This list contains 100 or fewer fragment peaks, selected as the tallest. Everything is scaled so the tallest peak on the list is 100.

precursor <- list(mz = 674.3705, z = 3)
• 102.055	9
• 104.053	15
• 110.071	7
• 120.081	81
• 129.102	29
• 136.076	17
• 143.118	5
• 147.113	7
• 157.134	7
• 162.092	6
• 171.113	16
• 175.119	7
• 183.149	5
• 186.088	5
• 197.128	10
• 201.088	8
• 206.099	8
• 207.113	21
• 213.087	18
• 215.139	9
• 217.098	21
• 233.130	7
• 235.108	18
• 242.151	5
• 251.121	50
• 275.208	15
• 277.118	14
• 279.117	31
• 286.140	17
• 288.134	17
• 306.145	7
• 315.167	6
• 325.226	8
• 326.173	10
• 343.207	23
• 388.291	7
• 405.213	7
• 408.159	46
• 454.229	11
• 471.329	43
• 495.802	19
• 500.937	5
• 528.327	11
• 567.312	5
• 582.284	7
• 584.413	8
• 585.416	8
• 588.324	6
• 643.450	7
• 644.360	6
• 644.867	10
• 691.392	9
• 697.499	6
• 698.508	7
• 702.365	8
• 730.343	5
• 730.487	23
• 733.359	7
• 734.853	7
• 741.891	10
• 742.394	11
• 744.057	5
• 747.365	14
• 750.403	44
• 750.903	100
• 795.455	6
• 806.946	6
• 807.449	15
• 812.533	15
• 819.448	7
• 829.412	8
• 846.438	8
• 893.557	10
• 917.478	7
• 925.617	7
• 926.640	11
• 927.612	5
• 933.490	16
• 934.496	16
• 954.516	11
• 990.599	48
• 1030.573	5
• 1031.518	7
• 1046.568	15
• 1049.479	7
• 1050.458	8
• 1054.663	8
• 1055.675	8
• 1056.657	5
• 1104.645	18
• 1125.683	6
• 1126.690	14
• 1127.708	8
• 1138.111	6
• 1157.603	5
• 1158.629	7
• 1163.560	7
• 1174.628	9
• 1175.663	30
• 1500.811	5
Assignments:
y1 +K	147.113
y2 +K	275.208
y3 +L	388.291
y6 +AAI	643.450
y7 +S	730.487
y8 +Y	893.557
y9 +P	990.599
y9^2+	495.802
y10 +N	1104.645
y11 +A	1175.663
y18^2+	954.516
b2 +IG	171.113
b3 +D	286.140
b7	747.365
b8 +V	846.438
b9 +A	917.478
b10 +N	1031.518
y1-H2O	129.102
b7-NH3	730.343
b8-NH3	829.412
a2	143.118
internal-SLN	315.167
immonium F	120.081
immonium Y	136.076
Proposed sequence: IGDFSLNVANPYSAAILKK
Certainty: strong
Modifications: none
Formula: C93H149N23O27
Theoretical neutral mass: 2020.0993 Da
Error: -4.8 ppm
Share of listed intensity explained: 30%
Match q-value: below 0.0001
Neutral mass: 2020.090 Da
Probably mixed in: MFEIPDIQLNQYGKPAR, 3+, precursor 674.01. Ions: y1 175.119, b2 279.117, y3 343.207, b3 408.159, y5 528.327, y6 691.392, y7 819.448, y8 933.490, y10 1174.628

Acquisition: Source organism: Akkermansia muciniphila ATCC BAA-835. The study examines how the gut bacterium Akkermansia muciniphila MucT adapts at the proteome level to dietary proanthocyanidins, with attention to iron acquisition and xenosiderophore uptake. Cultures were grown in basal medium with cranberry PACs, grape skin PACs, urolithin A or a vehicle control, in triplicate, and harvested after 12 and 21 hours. Digestion: trypsin. Precursors were fragmented using HCD; instrument: Orbitrap Exploris 480.